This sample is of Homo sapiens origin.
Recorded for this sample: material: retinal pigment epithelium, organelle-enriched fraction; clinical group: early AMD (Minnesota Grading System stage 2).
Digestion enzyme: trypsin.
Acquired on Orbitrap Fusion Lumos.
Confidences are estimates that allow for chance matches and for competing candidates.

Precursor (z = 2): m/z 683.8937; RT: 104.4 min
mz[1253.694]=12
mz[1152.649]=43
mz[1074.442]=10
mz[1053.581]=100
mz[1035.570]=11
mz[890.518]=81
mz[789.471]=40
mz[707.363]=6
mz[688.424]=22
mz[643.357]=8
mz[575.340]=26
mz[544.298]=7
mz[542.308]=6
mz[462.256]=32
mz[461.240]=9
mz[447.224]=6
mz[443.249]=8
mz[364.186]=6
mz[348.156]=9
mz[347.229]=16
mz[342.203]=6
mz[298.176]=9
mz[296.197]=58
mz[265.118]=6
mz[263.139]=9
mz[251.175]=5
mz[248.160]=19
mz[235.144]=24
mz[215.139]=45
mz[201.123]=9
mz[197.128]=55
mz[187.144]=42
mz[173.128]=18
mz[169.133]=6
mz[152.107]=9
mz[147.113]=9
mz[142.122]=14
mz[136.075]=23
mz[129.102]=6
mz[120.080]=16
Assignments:
y1 +K 147.113
y2 +T 248.160
y3 +V 347.229
y4 +D 462.256
y5 +I 575.340
y6 +L 688.424
y7 +T 789.471
y8 +T 890.518
y9 +Y 1053.581
y10 +V 1152.649
y11 +T 1253.694
b2 +LT 215.139
y1-H2O 129.102
y9-H2O 1035.570
b2-H2O 197.128
b3-H2O 296.197
a2 187.144
internal-TV-CO 173.128
internal-TV 201.123
internal-VY-CO 235.144
internal-VY 263.139
internal-YT 265.118
internal-LID 342.203
internal-TVY 364.186
internal-TLID 443.249
immonium Y 136.075
Possible identities: {"LTVYTTLIDVTK": "99%"}
Mods: none; Mass error: -2.0 ppm; Bonds covered: 11 of 11; Precursor neutral mass: 1365.773 Da